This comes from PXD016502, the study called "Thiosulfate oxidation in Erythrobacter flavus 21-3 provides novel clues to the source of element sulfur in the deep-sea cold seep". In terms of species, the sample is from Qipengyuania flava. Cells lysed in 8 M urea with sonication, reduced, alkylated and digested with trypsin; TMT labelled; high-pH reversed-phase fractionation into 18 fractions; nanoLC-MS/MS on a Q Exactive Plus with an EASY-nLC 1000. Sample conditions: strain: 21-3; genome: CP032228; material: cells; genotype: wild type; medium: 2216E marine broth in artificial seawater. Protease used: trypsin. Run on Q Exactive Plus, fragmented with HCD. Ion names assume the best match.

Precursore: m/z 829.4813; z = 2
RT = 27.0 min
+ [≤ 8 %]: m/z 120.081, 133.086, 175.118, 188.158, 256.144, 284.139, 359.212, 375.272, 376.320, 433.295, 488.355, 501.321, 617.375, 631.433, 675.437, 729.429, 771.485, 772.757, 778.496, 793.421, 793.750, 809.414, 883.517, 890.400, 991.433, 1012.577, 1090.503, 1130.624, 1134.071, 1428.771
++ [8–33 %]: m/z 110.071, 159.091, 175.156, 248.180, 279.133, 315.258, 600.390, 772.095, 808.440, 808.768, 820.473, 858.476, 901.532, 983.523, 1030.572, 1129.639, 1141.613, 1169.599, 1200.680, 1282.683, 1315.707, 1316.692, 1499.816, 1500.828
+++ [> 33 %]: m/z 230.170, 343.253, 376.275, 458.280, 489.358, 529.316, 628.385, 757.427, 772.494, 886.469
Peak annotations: 376.28 [y1]; 489.36 [y2]; 675.44 [y3]; 772.49 [y4]; 901.53 [y5]; 1030.57 [y6]; 1129.64 [y7]; 1200.68 [y8]; 1315.71 [y9]; 343.25 [b1]; 458.28 [b2]; 529.32 [b3]; 628.39 [b4]; 757.43 [b5]; 886.47 [b6]; 983.52 [b7]; 1169.60 [b8]; 1282.68 [b9]; 883.52 [y5-H2O]; 315.26 [a1]; 501.32 [a3]; 600.39 [a4]; 729.43 [a5]; 858.48 [a6]; 1141.61 [a8]; 820.47 [parent-H2O++]; 256.14 [int. PW-CO]; 284.14 [int. PW]; 159.09 [W immonium]; 230.17 [tag ion]
Leading candidate: [TMT6plex]-IDAVEEPWIK[TMT6plex]
Match confidence: 0.99
PTMs: a TMT 6/10/11-plex tag on the N-terminus and a TMT 6/10/11-plex tag on K10
Elemental formula: C72[13C]8H126N14[15N]2O21
Calculated monoisotopic mass: 1656.9493 Da
Intensity explained: 80%
Cleavages seen: 9 of 9
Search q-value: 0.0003
From protein: Elongation factor 4 (lepA, A0A5P6NFF4)
Precursor neutral mass: 1656.948 Da